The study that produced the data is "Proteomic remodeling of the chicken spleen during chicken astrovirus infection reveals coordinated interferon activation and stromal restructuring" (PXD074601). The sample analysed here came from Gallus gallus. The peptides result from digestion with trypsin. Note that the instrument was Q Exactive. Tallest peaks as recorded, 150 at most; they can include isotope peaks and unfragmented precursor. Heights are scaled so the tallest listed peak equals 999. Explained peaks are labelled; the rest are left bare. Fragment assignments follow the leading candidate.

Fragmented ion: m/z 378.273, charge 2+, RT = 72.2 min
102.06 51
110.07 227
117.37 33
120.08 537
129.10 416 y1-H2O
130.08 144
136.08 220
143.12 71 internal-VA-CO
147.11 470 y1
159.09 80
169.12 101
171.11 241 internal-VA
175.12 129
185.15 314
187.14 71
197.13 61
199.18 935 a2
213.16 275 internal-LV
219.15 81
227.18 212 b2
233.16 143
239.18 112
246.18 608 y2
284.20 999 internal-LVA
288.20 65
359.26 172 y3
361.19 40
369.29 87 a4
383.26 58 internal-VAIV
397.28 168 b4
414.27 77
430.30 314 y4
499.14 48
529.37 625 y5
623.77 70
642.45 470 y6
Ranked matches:
1) ILVAIVK, 98%
Modified residues: none | Bond coverage: 6 of 6 | Order taken from the database: none